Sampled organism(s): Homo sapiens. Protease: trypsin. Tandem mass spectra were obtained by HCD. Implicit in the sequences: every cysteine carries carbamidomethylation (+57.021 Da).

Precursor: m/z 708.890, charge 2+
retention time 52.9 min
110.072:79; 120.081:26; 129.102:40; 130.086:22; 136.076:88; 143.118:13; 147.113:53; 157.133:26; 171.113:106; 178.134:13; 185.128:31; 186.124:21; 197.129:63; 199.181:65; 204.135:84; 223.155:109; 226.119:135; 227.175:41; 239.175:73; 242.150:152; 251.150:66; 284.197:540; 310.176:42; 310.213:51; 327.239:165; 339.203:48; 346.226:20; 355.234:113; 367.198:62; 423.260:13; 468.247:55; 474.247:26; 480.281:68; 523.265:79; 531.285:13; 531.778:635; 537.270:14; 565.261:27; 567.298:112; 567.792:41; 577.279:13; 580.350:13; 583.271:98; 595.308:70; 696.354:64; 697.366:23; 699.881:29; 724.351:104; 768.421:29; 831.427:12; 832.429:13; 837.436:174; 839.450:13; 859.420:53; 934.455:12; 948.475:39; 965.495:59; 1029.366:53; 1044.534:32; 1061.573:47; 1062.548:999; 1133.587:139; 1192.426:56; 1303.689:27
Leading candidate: LGLAPQIQ[Deamidated]DLYGK
ID confidence: very high
Alternative assignments: none close
Modified residues: deamidation on Q8 | Chemical formula: C65H105N15O20 | Calculated mass: 1415.7660 Da | Bond coverage: 12 of 12 | Source protein: Ras GTPase-activating-like protein IQGAP1 (IQGAP1, P46940) | Location: 162-174 | Precursor neutral mass: 1415.765 Da | Order not fixed by the main ion series: none
Assigned peaks: 1062.548: y9, 531.778: y9^2, 284.197: b3, 837.436: y7, 327.239: a4, 242.150: internal-QI, 1133.587: y10, 226.119: internal-PQ, 355.234: b4, 567.298: y10^2, 171.113: b2, 724.351: y6, 583.271: internal-PQIQ[Deamidated]D, 136.076: imm. Y, 204.135: y2, 523.265: y9-17^2, 595.308: y5, 480.281: y4, 696.354: internal-PQIQ[Deamidated]DL, 367.198: y3, 965.495: y8, 468.247: internal-PQIQ[Deamidated], 147.113: y1, 339.203: internal-PQI, 129.102: y1-18, 948.475: y8-17, 1044.534: y9-18, 185.128: internal-LA, 699.881: p-18^2, 1303.689: y12, 157.133: internal-LA-28, 474.247: y8-18^2, 130.086: y1-17, 186.124: y2-18, 143.118: a2, 580.350: b6